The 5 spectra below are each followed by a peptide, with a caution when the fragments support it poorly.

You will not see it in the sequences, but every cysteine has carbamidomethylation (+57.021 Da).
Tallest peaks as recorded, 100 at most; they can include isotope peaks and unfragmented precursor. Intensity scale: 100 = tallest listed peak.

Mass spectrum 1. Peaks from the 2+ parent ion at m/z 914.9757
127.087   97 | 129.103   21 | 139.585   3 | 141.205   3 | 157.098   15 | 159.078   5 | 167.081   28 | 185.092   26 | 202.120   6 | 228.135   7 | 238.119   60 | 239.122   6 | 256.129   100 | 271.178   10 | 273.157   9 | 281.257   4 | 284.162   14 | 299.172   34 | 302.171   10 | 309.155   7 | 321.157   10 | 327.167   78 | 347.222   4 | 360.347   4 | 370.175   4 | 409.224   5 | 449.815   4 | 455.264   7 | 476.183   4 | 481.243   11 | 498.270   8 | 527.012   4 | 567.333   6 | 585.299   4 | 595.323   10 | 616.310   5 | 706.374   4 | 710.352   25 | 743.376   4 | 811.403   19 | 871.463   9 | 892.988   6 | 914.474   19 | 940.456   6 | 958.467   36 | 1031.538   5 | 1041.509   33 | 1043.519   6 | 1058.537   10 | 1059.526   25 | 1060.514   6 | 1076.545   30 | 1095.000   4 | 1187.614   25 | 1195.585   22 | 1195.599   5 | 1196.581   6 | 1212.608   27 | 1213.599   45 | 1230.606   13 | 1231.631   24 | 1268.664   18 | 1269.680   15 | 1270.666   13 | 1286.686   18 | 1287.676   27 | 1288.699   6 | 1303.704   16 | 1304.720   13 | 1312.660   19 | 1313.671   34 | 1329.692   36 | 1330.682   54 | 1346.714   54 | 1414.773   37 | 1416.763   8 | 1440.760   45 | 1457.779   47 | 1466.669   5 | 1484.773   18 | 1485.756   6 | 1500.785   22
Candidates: none found

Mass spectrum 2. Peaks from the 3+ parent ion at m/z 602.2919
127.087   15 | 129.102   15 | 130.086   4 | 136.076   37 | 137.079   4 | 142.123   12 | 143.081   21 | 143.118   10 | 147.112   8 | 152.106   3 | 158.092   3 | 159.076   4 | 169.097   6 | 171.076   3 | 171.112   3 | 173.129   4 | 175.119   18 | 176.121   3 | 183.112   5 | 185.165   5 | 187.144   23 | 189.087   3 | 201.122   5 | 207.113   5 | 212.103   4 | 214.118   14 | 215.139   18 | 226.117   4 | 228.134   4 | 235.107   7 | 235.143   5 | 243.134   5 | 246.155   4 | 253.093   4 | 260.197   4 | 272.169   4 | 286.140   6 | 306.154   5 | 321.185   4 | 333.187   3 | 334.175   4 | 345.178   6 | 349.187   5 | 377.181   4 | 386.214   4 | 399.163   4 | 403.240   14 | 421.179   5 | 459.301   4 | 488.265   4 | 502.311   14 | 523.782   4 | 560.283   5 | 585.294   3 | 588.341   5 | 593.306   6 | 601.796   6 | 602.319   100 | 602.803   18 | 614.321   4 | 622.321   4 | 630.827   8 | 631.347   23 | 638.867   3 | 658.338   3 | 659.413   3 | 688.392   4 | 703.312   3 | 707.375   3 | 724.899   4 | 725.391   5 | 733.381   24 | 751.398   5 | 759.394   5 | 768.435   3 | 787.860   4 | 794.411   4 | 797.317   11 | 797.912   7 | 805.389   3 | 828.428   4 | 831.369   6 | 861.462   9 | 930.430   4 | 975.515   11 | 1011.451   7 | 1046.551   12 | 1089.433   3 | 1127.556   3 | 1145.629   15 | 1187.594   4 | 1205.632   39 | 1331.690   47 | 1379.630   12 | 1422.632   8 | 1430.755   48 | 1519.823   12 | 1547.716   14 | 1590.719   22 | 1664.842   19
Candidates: {"ITPAHDFNDYEVGK[+43.0058]R": "90%"}
Modified residues: carbamylation on K14 | Explained intensity: 24% | Backbone bonds with an ion: 7 of 14 | From protein: Valine--tRNA ligase (valS, Q9HXH0)
Ions assigned: 136.076 -> imm(Y) | 137.079 -> imm(Y) isotope | 158.092 -> y1-NH3 | 175.119 -> y1 | 176.121 -> y1 isotope | 187.144 -> a2 | 215.139 -> b2 | 286.140 -> EVG internal | 306.154 -> PAH internal | 386.214 -> y3-NH3 | 403.240 -> y3 | 421.179 -> PAHD internal | 502.311 -> y4 | 614.321 -> y5-NH3 | 631.347 -> y5 | 703.312 -> y11-NH3++ | 794.411 -> y6 | 1011.451 -> b9 | 1422.632 -> y11 | 1590.719 -> y13

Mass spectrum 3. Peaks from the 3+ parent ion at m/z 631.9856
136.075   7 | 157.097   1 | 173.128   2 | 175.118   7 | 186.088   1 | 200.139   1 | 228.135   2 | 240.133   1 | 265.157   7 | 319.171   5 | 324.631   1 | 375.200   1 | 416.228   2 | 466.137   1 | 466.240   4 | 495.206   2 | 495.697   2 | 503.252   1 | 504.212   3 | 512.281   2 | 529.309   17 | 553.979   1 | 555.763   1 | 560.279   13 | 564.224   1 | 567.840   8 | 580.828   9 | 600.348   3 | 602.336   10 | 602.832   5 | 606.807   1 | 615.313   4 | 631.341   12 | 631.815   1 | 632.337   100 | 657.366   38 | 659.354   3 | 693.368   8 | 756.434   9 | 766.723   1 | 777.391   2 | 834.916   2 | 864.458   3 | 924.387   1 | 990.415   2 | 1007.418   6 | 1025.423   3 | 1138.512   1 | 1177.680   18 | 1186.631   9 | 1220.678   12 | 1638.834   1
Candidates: {"EAK[+43.0058]DHGEGGTLVGAPLSGR": "35%"}
Ions assigned: 157.097 -> VG internal | 175.118 -> y1 | 228.135 -> VGA internal | 265.157 -> y5++ | 319.171 -> y3 | 504.212 -> b10-H2O++ | 512.281 -> y5-NH3 | 529.309 -> y5 | 600.348 -> y6 | 657.366 -> y7 | 756.434 -> y8 | 924.387 -> b9 | 1007.418 -> b10-H2O | 1025.423 -> b10 | 1138.512 -> b11

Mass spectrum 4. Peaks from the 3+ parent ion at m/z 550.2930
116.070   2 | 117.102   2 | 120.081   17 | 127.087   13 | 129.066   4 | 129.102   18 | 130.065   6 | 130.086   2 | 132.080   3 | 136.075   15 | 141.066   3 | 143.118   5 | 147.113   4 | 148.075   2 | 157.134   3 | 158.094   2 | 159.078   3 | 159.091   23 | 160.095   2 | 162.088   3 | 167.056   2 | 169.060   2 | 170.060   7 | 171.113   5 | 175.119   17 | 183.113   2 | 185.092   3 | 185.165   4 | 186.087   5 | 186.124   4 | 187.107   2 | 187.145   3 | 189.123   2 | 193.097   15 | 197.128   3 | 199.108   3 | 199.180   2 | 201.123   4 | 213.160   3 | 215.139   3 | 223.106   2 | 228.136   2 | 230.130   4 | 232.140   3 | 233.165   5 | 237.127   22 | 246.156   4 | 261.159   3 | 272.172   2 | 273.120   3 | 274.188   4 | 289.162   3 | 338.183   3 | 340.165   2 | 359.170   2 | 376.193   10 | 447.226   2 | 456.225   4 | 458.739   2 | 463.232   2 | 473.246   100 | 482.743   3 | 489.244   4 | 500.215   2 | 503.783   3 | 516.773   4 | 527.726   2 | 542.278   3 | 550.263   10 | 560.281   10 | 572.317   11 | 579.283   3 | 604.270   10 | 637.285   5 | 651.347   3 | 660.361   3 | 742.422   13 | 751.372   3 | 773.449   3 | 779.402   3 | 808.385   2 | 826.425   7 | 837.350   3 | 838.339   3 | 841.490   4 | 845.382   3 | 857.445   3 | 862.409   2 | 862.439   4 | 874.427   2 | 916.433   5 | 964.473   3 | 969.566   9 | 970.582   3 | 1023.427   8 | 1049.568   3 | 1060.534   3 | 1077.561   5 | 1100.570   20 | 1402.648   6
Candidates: {"WANQHK[+43.0058]VGLVPSGGR": "90%"}
Modified residues: carbamylation on K6 | Explained intensity: 45% | Backbone bonds with an ion: 10 of 14
Ions assigned: 143.118 -> GL-CO internal | 158.094 -> y1-NH3 | 159.091 -> imm(W) | 160.095 -> imm(W) isotope | 171.113 -> GL internal | 175.119 -> y1 | 185.092 -> PS internal | 185.165 -> LV-CO internal | 186.087 -> AN internal | 197.128 -> VP internal | 213.160 -> LV internal | 230.130 -> a2 | 232.140 -> y2 | 237.127 -> y5++ | 289.162 -> y3 | 359.170 -> y4-NH3 | 376.193 -> y4 | 456.225 -> y5-NH3 | 473.246 -> y5 | 482.743 -> b8++ | 572.317 -> y6 | 637.285 -> b5 | 742.422 -> y8 | 808.385 -> b6 | 841.490 -> y9 | 964.473 -> b8 | 1049.568 -> a9 | 1060.534 -> b9-NH3 | 1077.561 -> b9

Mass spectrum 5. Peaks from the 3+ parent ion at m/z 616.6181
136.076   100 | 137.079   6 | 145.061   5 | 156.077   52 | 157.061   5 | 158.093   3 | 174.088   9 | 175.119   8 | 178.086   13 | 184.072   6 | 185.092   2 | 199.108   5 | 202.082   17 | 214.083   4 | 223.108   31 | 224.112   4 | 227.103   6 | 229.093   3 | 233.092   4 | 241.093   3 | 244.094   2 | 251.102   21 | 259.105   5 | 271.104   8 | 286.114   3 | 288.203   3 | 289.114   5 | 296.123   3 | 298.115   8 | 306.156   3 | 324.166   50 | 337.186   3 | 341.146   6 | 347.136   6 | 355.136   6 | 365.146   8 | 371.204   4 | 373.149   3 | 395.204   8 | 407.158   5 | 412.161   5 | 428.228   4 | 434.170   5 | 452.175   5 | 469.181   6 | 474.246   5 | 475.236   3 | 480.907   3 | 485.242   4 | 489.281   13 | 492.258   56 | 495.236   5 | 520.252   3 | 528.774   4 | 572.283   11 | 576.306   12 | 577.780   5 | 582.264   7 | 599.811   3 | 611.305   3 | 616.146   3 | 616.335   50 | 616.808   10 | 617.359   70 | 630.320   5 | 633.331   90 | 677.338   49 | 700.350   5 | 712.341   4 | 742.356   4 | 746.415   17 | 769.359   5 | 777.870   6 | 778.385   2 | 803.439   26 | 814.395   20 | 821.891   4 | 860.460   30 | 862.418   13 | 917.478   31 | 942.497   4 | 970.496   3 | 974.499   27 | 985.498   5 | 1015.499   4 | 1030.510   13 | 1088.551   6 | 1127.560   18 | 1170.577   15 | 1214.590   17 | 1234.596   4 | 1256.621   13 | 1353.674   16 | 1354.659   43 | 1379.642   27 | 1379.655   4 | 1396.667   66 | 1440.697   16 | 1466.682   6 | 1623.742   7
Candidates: {"YSNSPENAK[+43.0058]NAHPAPAH": "90%"}
Modified residues: carbamylation on K9 | Explained intensity: 44% | Backbone bonds with an ion: 12 of 16 | From protein: D-amino acid dehydrogenase 1 (dadA1, Q9HTQ0)
Ions assigned: 136.076 -> imm(Y) | 137.079 -> imm(Y) isotope | 156.077 -> y1 | 174.088 -> SN-CO internal | 184.072 -> SN-H2O internal | 185.092 -> SP internal | 199.108 -> PE-CO internal | 202.082 -> SN internal | 223.108 -> a2 | 224.112 -> a2 isotope | 227.103 -> PE internal | 233.092 -> b2-H2O | 244.094 -> EN internal | 251.102 -> b2 | 271.104 -> SNS-H2O internal | 289.114 -> SNS internal | 306.156 -> y3-H2O | 324.166 -> y3 | 337.186 -> PAPA internal | 341.146 -> PEN internal | 347.136 -> b3-H2O | 365.146 -> b3 | 395.204 -> y4 | 428.228 -> AK[+43.0058]NA internal | 434.170 -> b4-H2O | 452.175 -> b4 | 492.258 -> y5 | 495.236 -> y14+++ | 520.252 -> y10-NH3++ | 528.774 -> y10++ | 700.350 -> y7 | 742.356 -> y14++ | 814.395 -> y8 | 985.498 -> y9 | 1170.577 -> y11 | 1379.642 -> y13-NH3 | 1396.667 -> y13 | 1466.682 -> y14-NH3

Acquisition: Material from Pseudomonas aeruginosa BWHPSA046 was analysed. Peptides were generated by digestion with trypsin. Acquisition was done on Q Exactive Plus. Peaks come from MaxQuant's processed lists, in which most multiply charged fragments are given as 1+.